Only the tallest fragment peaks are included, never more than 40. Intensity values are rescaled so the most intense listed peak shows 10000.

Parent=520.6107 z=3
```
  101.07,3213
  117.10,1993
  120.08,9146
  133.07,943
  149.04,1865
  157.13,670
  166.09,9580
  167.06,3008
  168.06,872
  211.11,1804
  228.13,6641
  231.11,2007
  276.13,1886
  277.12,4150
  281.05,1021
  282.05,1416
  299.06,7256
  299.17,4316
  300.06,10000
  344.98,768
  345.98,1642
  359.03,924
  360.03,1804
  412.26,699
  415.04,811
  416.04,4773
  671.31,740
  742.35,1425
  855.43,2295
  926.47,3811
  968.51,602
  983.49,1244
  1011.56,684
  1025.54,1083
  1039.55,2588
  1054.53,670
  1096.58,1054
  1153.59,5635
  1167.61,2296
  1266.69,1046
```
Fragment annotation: {"166.09": "y1", "120.08": "imm(F)", "228.13": "b2", "1153.59": "b12", "299.17": "b3", "277.12": "y2-NH3", "101.07": "imm(Q)", "276.13": "y2-H2O", "211.11": "b2-NH3", "1025.54": "b10", "1096.58": "b11", "1266.69": "b13", "412.26": "b4"}
Putative peptide: VQALADAAREAGLQF
Probability correct: 99%
PTMs: none; Formula: C68H110N20O22; Monoisotopic mass: 1558.8104 Da; Mass error: -0.1 ppm; Share of listed intensity explained: 46%; Bond coverage: 8 of 14; Species: Escherichia coli; Measured neutral mass: 1558.810 Da; Residues whose order the peaks leave open: V1-Q2, A5-E10

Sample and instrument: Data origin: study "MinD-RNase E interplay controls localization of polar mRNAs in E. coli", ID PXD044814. Organism: Escherichia coli. Sample conditions: strain: chi1488 (minicell-producing); material: minicells (cell poles); extract: anti-GFP pull-down of MS2-GFP-bound RNA, on-bead tryptic digest. The protein sample was treated with trypsin for digestion. Instrument | Q Exactive Plus. Multiply charged fragments may be listed at their singly charged m/z, since the data were charge-deconvoluted.